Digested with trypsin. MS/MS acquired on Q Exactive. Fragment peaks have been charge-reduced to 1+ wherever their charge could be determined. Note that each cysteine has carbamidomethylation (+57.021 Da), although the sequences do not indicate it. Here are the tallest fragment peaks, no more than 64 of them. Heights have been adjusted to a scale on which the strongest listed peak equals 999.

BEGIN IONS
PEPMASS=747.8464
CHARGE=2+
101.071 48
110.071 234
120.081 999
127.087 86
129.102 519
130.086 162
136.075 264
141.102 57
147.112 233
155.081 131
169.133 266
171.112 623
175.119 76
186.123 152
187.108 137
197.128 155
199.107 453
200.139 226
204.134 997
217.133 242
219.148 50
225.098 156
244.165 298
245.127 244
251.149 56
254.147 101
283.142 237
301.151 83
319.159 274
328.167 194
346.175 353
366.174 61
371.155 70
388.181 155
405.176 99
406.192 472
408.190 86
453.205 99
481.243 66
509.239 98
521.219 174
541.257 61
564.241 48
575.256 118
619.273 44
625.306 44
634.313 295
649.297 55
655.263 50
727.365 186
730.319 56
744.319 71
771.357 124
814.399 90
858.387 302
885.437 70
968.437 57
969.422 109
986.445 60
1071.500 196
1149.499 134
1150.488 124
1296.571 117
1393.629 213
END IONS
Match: TPFYQSHIDSN[+0.9840]GK (99%)
PTMs: deamidation on N11; Error: -0.3 ppm; Matched intensity: 77%; Backbone bonds with an ion: 12 of 12
Assigned peaks:
mz,ion
120.081,immonium F
204.134,y2
171.112,a2
129.102,y1-H2O
406.192,y4
199.107,b2
346.175,b3
858.387,y8
634.313,y6
319.159,y3
136.075,immonium Y
245.127,internal PF
217.133,internal PF-CO
110.071,immonium H
147.112,y1
1393.629,y12
1071.500,b9-H2O
328.167,b3-H2O
521.219,y5
130.086,y1-NH3
225.098,internal SH
388.181,y4-H2O
186.123,y2-H2O
187.108,y2-NH3
1149.499,y10
771.357,y7
575.256,y10²⁺
1296.571,y11
969.422,y9-NH3
453.205,internal SHID
509.239,b4
408.190,internal PFY
301.151,y3-H2O
481.243,a4
366.174,internal HID
986.445,y9
968.437,y9-H2O
251.149,internal HI
101.071,immonium Q